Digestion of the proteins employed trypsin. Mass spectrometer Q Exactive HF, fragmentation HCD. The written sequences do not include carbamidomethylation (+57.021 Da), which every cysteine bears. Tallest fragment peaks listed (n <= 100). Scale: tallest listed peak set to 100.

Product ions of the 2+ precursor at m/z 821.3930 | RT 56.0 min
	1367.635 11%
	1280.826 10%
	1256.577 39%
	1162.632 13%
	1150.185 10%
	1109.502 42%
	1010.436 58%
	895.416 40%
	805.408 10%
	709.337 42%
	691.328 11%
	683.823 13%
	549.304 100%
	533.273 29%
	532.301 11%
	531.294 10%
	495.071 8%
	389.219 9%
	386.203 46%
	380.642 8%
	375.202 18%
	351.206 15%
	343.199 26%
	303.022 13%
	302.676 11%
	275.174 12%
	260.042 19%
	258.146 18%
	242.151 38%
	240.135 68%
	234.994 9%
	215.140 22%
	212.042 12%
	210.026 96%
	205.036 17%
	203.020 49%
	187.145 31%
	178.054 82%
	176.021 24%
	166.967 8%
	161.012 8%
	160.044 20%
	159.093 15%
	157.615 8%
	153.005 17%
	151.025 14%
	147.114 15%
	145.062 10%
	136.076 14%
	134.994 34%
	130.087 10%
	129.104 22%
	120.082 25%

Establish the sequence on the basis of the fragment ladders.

Precursor m/z = 821.3930, charge = 2+, neutral mass = 1640.771 Da.

Series: y; read from: C-terminus; start: water plus a proton (19.018):
y1 147.114: +128.096 = K
y3 351.206: +204.092 = a gap consistent with F + G
y5 549.304: +198.098 = a gap consistent with P + T
y6 709.337: +160.033 = C(+57.02)
y7 895.416: +186.079 = W
y8 1010.436: +115.020 = D
y9 1109.502: +99.066 = V
y10 1256.577: +147.075 = F
Step from the final y ion to the whole peptide (MH+): 385.20 = a gap (residues unknown)

The b ladder begins at 1.007 (a proton) and is read from the N-terminus:
b ion 145.062: +144.055 = a gap consistent with G + S
b ion 258.146: +113.084 = L/I
b ion 386.203: +128.057 = Q
b ion 533.273: +147.070 = F

The steps fix [gap 144.055]LQFVDWC[gap 198.098][gap 204.092]K, where a mass stands for residues that they leave open. I and L are not distinguished.

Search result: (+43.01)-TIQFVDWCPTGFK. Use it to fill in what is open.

144.055 = (+43.01)-T (calculated 144.053)
198.098 = PT (calculated 198.100)
204.092 = GF (calculated 204.090)
Total: 1640.766 Da calculated, 1640.771 Da from the precursor.

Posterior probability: 90%
Assignments: 147.114 (y(1) +K), 351.206 (y(3) +GF), 549.304 (y(5) +PT), 709.337 (y(6) +C), 895.416 (y(7) +W), 1010.436 (y(8) +D), 1109.502 (y(9) +V), 1256.577 (y(10) +F), 145.062 (b(1) +(+43.01)-T), 258.146 (b(2) +I), 386.203 (b(3) +Q), 533.273 (b(4) +F), 129.104 (y(1)-H2O), 130.087 (y(1)-NH3), 531.294 (y(5)-H2O), 691.328 (y(6)-H2O), 1367.635 (y(11)-NH3), 683.823 (y(11)-H2O 2+), 240.135 (b(2)-H2O), 242.151 (internal-IQ), 375.202 (internal-QFV), 389.219 (internal-IQF), 120.082 (imm. F), 159.093 (imm. W)